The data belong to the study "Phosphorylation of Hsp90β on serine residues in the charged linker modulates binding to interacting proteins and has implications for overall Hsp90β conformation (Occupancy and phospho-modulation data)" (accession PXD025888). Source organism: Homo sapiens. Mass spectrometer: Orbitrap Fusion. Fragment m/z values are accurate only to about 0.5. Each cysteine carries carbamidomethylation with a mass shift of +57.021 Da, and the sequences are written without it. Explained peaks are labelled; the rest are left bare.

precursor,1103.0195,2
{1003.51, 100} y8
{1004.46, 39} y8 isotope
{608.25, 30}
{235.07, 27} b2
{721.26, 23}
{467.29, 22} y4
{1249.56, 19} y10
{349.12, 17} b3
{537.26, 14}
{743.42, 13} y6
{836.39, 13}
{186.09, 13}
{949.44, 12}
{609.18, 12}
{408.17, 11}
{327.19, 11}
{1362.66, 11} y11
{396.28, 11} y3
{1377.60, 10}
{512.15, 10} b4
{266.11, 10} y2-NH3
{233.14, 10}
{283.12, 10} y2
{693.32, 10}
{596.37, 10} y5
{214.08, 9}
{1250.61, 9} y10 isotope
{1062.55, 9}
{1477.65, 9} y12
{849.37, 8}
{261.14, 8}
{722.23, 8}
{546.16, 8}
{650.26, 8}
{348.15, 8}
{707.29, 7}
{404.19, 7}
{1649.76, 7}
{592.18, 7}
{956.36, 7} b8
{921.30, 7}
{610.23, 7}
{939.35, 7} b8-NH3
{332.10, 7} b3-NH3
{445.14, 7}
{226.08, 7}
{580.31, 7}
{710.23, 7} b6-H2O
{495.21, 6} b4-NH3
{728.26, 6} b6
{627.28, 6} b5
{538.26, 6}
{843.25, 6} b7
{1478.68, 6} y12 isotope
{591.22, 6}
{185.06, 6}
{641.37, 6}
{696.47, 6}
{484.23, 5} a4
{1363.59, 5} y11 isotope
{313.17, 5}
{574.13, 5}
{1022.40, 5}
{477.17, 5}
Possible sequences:
1. M[+15.9949]SNYDTDLFVPYFEAIQK[+8.0142] (prob. 99%)
Precursor error: +0.8 ppm | Share of listed intensity explained: 52% | Backbone bonds with an ion: 13 of 17 | Protein match: Alanine--tRNA ligase, cytoplasmic (AARS1, P49588) | Measured neutral mass: 2204.024 Da | Order not shown by the fragments: M1-S2, F9-V10, P11-Y12, Q17-K18